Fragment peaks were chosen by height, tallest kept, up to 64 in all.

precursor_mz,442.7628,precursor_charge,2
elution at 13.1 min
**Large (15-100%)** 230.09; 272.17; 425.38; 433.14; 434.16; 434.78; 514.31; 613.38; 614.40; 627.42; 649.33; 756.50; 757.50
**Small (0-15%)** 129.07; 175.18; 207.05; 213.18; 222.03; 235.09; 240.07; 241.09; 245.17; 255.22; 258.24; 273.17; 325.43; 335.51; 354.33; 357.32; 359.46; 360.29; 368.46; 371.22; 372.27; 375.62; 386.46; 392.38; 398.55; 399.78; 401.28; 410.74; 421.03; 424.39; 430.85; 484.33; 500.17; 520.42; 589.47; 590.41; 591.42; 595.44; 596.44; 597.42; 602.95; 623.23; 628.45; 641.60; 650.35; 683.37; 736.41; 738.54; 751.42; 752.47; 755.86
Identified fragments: y1 = 175.18, y2 = 272.17, y3 = 401.28, y4 = 514.31, y5 = 627.42, y6 = 756.50, b2 = 258.24, b3 = 371.22, b4 = 484.33, b5 = 613.38, y2-NH3 = 255.22, b2-H2O = 240.07, b5-H2O = 595.44, b5-NH3 = 596.44, a2 = 230.09, precursor-H2O++ = 434.16, b5-NH3 isotope = 597.42, b5 isotope = 614.40, y5 isotope = 628.45, y6 isotope = 757.50
Possible peptides:
* KEILEPR	very high
Monoisotopic mass: 883.5127 Da
Cleavages seen: 6 of 6
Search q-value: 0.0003
Species: Bacillus subtilis
Neutral mass: 883.511 Da
Specificity: one end was not made by the enzyme
Order not fixed by the main ion series: none

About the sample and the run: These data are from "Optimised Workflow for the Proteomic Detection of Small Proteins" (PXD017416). The sample was sourced from Bacillus subtilis subsp. subtilis str. 168. Digestion enzyme: trypsin. MS2 fragmentation method: CID. MS2 resolution: low (0.5 m/z tolerance).